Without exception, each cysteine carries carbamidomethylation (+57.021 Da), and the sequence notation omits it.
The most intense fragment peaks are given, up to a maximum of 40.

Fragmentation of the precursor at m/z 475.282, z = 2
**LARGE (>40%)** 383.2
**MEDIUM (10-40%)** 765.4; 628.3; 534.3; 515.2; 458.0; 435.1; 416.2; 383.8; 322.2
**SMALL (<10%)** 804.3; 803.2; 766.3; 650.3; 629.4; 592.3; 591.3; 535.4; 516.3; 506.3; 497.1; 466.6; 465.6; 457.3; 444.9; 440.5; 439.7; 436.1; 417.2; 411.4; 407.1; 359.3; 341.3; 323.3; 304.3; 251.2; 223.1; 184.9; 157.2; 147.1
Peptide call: ALHIVGPDK
Certainty: 0.99
Mods: none | Elemental formula: C43H72N12O12 | Calculated monoisotopic mass: 948.5393 Da | Share of listed intensity explained: 75% | Bonds covered: 7 of 8 | Measured neutral mass: 948.549 Da | Residues the ladder does not order: P7-D8
Fragment matches:
- 147.1: y1
- 322.2: b3
- 359.3: y3
- 383.2: y7 2+
- 416.2: y4
- 435.1: b4
- 436.1: b4 iso1
- 439.7: y8 2+
- 515.2: y5
- 534.3: b5
- 535.4: b5 iso1
- 591.3: b6
- 592.3: b6 iso1
- 628.3: y6
- 629.4: y6 iso1
- 765.4: y7
- 766.3: y7 iso1
- 803.2: b8
- 804.3: b8 iso1

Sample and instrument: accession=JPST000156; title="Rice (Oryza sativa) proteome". The sample was prepared from Oryza sativa. Recorded for this sample: material: undifferentiated cultured cells; extract: tryptic digest; fraction: IEF fraction 5. Enzyme: trypsin. The experiment used LTQ Orbitrap as its mass spectrometer. The fragment scans are low resolution (about ±0.5 m/z).